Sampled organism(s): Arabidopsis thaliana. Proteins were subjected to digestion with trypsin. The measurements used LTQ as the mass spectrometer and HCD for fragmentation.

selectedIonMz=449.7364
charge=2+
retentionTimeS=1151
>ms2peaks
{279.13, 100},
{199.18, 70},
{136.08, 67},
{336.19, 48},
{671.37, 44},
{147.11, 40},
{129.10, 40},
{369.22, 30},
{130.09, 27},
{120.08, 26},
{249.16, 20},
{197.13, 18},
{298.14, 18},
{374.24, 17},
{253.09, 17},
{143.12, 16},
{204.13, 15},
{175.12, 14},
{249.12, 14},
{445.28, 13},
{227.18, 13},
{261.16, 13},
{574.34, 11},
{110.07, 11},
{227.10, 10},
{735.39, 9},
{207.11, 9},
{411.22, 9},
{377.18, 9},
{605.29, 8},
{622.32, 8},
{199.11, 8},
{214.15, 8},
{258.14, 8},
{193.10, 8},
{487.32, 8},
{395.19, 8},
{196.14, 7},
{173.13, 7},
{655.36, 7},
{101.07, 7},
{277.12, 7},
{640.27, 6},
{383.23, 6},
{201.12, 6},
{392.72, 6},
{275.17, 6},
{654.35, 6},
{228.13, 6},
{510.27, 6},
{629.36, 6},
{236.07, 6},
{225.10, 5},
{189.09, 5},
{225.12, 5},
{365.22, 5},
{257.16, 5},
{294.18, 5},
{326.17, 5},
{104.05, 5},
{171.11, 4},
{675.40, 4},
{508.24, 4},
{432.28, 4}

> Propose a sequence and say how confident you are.
#1 YLQEAFK (confidence 98%)

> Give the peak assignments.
[(101.07, "Imm-Q"), (120.08, "Imm-F"), (129.10, "y1-H2O"), (130.09, "y1-NH3"), (136.08, "Imm-Y"), (147.11, "y1"), (249.16, "a2"), (294.18, "y2"), (365.22, "y3"), (605.29, "b5"), (622.32, "y5"), (735.39, "y6")]

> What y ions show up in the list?
y1, y2, y3, y5 and y6.

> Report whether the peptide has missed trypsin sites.
Zero.

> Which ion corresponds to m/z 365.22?
m/z 365.22 is labelled y3, which refers to the last 3 residues (AFK), charge 1+.

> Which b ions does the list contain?
b5.